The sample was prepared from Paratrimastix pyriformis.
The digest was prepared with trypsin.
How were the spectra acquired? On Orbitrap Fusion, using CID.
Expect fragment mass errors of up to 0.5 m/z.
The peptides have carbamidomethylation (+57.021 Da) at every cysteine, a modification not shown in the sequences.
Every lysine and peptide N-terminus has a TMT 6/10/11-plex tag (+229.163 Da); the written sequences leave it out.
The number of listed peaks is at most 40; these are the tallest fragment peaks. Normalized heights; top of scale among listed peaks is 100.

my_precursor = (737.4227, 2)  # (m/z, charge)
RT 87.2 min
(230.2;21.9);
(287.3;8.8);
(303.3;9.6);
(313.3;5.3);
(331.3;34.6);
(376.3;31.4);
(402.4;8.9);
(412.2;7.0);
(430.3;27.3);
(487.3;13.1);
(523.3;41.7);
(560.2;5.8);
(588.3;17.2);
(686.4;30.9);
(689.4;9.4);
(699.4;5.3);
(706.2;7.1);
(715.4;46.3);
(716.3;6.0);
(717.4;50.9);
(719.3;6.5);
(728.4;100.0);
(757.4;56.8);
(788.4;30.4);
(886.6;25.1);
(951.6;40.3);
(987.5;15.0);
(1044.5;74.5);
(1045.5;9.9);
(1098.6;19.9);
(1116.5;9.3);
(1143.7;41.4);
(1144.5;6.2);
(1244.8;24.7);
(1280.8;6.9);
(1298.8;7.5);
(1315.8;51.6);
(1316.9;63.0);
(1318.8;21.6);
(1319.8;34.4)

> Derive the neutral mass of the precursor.
The expression (m/z − 1.00728) × 2 evaluates to 1472.831 Da.

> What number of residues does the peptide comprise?
9 residues long.

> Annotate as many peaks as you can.
303.3 is a1+ | 331.3 is b1+ | 376.3 is y1+ | 402.4 is a2+ | 412.2 is b2-H2O+ | 430.3 is b2+ | 487.3 is b3+ | 523.3 is y2+ | 560.2 is a4+ | 588.3 is b4+ | 686.4 is y3+ | 689.4 is a5+ | 699.4 is b5-H2O+ | 717.4 is b5+ | 728.4 is p-H2O++ | 757.4 is y4+ | 788.4 is b6+ | 886.6 is y5+ | 951.6 is b7+ | 987.5 is y6+ | 1044.5 is y7+ | 1045.5 is y7+ isotope | 1098.6 is b8+ | 1143.7 is y8+

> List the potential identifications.
1) TVGTEAYFK (99%)

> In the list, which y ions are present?
y1, y2, y3, y4, y5, y6, y7 and y8.

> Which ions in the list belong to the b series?
b1, b2, b3, b4, b5, b6, b7 and b8.

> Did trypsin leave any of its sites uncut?
No.

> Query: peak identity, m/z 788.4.
The signal at m/z 788.4 is annotated b6+: the first 6 residues (TVGTEA), charge 1+.